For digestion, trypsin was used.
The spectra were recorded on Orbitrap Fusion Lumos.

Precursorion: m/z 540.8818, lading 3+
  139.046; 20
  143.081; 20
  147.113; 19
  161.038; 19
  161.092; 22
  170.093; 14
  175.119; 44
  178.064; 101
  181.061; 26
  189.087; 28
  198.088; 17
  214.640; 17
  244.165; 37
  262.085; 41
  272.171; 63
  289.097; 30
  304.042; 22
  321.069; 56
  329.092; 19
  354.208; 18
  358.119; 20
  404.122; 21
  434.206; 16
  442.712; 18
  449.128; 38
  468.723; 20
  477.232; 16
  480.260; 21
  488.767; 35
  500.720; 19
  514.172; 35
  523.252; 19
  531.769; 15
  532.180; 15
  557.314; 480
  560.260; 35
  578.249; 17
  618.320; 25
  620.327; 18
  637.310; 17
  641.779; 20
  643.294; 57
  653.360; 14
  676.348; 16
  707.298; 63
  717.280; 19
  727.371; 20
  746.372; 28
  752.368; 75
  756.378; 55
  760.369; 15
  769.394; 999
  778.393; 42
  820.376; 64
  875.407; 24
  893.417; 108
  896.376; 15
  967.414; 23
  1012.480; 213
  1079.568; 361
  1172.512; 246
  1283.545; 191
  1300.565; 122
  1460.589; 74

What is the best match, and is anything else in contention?
C[Carbamidomethyl]C[Carbamidomethyl]QC[Carbamidomethyl]GADPDERPR
How sure: confident, 99%

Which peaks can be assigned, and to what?
y1: 175.119
y2: 272.171
y3^2+: 214.640
y4: 557.314
y6: 769.394
y7^2+: 442.712
y9: 1012.480
y10: 1172.512
y11: 1300.565
y12: 1460.589
b2: 321.069
b3: 449.128
y6-17: 752.368
y7-17^2+: 434.206
y10-17^2+: 578.249
y11-17: 1283.545
y11-18^2+: 641.779
int(C[Carbamidomethyl]Q): 289.097
int(C[Carbamidomethyl]GAD): 404.122
Probable co-eluting peptide: NM[Oxidation]IM[Oxidation]QC[Carbamidomethyl]PR [z=2] - b2 262.085, y4 560.260, y5 707.298, y6 820.376, y7 967.414